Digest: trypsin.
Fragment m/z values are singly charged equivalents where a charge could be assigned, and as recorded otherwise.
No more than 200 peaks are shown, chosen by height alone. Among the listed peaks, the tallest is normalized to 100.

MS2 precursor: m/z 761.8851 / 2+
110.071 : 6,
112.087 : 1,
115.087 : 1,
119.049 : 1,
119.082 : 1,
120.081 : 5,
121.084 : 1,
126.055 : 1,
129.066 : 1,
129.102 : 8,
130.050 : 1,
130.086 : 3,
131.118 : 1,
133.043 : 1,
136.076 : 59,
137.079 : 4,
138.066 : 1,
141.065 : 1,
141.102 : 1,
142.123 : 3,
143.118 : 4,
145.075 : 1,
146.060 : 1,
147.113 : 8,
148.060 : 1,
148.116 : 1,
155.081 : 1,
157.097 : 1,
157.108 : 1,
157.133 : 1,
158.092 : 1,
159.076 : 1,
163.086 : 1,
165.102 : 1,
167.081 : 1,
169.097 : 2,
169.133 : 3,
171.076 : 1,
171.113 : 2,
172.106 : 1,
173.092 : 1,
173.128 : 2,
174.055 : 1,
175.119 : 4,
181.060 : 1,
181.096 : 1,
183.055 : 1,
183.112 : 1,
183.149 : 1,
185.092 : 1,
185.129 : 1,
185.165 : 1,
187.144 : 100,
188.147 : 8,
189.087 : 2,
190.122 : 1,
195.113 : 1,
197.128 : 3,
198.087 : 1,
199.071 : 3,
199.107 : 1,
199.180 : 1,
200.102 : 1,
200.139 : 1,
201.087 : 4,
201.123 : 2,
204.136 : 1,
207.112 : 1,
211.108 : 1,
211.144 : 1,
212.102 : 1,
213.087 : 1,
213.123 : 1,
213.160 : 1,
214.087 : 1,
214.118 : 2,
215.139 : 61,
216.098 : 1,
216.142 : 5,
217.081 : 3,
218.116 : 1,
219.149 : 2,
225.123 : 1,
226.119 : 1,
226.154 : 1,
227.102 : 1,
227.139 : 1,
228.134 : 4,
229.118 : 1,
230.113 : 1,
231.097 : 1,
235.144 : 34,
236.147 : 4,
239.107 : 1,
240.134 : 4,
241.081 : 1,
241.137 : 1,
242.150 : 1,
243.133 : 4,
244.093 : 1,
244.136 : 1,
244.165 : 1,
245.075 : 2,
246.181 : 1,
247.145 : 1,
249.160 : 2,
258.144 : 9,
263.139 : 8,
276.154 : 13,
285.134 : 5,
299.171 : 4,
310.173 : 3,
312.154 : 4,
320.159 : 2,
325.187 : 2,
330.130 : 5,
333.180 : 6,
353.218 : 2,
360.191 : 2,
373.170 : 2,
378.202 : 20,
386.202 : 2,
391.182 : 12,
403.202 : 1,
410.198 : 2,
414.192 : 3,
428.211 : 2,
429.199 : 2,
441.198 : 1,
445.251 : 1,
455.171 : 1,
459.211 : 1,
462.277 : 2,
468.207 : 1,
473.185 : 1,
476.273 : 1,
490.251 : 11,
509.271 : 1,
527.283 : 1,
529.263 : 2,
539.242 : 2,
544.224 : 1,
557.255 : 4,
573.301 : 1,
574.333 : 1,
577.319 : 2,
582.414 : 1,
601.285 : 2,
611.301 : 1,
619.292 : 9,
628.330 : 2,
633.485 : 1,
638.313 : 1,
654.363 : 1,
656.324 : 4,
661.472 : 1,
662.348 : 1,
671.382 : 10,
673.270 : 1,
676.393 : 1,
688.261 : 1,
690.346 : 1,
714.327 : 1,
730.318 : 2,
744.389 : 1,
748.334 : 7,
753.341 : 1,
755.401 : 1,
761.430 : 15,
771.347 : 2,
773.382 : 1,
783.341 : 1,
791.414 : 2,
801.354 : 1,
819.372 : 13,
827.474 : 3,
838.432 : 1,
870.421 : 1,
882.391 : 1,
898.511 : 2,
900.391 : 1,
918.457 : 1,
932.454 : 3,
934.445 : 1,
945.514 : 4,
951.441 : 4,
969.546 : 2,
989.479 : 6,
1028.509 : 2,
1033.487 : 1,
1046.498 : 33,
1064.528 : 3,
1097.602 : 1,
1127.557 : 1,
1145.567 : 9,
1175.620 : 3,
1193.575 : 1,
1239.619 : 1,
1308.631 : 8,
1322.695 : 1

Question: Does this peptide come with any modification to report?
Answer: None.

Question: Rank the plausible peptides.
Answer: TIYVGGLAEEVDEK [99%]

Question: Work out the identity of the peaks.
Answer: 187.144 = a(2), 215.139 = b(2), 136.076 = immonium Y, 235.144 = internal YV-CO, 1046.498 = y(10), 378.202 = b(3), 819.372 = y(7), 276.154 = y(2), 391.182 = y(3), 490.251 = y(4), 1145.567 = y(11), 258.144 = y(2)-H2O, 619.292 = y(5), 263.139 = internal YV, 1308.631 = y(12), 129.102 = y(1)-H2O, 188.147 = a(2) M+1, 147.113 = y(1), 748.334 = y(6), 989.479 = y(9), 330.130 = internal AEE, 216.142 = b(2) M+1, 201.087 = internal AE, 228.134 = internal GGL, 236.147 = internal YV-CO M+1, 137.079 = immonium Y M+1, 299.171 = internal GGLA, 143.118 = internal GL-CO, 130.086 = y(1)-NH3, 217.081 = internal DE-CO, 932.454 = y(8), 197.128 = b(2)-H2O, 171.113 = internal GL, 320.159 = internal YVG, 201.123 = internal EV-CO, 601.285 = y(5)-H2O, 360.191 = b(3)-H2O, 245.075 = internal DE, 730.318 = y(6)-H2O, 373.170 = y(3)-H2O, 429.199 = internal AEEV, 214.118 = internal VGG, 801.354 = y(7)-H2O, 473.185 = internal EEVD, 185.129 = internal LA, 242.150 = internal GLA, 157.097 = internal VG, 573.301 = b(6)-H2O, 173.092 = internal AE-CO, 229.118 = internal EV, 157.133 = internal LA-CO, 211.108 = internal EV-H2O, 1127.557 = y(11)-H2O, 148.116 = y(1) M+1

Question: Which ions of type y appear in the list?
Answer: y1, y2, y3, y4, y5, y6, y7, y8, y9, y10, y11 and y12.

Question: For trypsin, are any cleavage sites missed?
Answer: Zero missed sites.